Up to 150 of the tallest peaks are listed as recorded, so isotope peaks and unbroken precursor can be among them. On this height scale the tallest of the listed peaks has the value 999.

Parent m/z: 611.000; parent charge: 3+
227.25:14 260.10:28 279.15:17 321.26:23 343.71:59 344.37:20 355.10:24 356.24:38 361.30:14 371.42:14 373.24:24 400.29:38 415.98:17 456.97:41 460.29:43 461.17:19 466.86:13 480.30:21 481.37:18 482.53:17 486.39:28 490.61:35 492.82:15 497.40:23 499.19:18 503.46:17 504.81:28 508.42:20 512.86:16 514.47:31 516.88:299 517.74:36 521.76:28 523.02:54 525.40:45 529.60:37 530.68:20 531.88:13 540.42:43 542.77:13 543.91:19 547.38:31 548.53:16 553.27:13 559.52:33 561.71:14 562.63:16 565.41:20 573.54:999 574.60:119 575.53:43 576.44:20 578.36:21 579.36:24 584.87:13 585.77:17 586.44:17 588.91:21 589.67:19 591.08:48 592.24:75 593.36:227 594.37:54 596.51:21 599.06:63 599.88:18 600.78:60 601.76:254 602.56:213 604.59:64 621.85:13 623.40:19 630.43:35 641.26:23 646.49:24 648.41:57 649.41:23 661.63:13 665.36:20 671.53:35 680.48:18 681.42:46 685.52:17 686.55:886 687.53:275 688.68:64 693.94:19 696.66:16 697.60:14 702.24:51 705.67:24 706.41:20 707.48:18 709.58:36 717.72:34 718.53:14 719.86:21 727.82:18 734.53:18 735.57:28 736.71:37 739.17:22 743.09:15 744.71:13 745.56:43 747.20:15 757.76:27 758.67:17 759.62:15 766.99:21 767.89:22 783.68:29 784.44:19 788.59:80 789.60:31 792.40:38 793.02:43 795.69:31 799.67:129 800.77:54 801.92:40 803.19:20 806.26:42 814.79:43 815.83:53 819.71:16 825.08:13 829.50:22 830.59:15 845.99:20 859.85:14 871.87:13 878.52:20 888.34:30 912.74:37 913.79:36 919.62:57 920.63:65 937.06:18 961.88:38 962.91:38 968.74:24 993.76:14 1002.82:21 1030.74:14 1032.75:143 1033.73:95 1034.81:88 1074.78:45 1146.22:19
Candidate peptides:
#1 WAM[Oxidation]VGVAGMLIPEVLTK: low
#2 WAMVGVAGM[Oxidation]LIPEVLTK: very low
Precursor neutral mass: 1829.978 Da
Matched peaks, taking the likeliest candidate: y8++ (456.97); b4-H2O (486.39); b10++ (516.88); b11++ (573.54); y6 (686.55); y6 M+1 (687.53); b8 (788.59); b8 M+1 (789.60); y7 (799.67); y7 M+1 (800.77); y8 (912.74); b9 (919.62); b10 (1032.75); b10 M+1 (1033.73)

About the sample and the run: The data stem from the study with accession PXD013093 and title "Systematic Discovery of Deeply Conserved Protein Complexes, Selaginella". Taxon: Selaginella moellendorffii. Sample details: run type: fraction series; material: green tissue; extract: native protein extract, size exclusion chromatography; fraction: SEC fraction 04. The digest was prepared with trypsin. Instrument = Orbitrap Fusion Lumos. Fragments were measured at unit resolution, so match them within 0.5 m/z.